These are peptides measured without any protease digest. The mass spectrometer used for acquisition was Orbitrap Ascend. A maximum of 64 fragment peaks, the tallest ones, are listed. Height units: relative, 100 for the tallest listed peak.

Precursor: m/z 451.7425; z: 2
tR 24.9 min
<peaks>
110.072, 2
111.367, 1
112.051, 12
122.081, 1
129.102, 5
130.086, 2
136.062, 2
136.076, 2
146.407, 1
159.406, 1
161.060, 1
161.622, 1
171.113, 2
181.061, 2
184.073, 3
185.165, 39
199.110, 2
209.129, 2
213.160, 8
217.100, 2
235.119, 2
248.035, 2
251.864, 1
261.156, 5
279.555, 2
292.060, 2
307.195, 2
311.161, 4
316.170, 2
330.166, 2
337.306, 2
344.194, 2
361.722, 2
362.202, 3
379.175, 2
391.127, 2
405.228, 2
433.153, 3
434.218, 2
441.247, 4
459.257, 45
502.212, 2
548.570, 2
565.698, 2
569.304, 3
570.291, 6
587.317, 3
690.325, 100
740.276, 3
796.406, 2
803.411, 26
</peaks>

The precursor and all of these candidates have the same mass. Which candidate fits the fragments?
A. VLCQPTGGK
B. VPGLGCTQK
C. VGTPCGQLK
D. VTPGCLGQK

Option A: VLCQPTGGK.

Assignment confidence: 0.99
Assigned peaks:
- 261.156: y(3) +GGK
- 362.202: y(4) +T
- 459.257: y(5) +P
- 587.317: y(6) +Q
- 690.325: y(7) +C
- 803.411: y(8) +L
- 213.160: b(2) +VL
- 316.170: b(3) +C
- 129.102: y(1)-H2O
- 130.086: y(1)-NH3
- 344.194: y(4)-H2O
- 441.247: y(5)-H2O
- 569.304: y(6)-H2O
- 570.291: y(6)-NH3
- 185.165: a(2)
- 171.113: internal PT-CO
- 199.110: internal PT
- 217.100: internal LC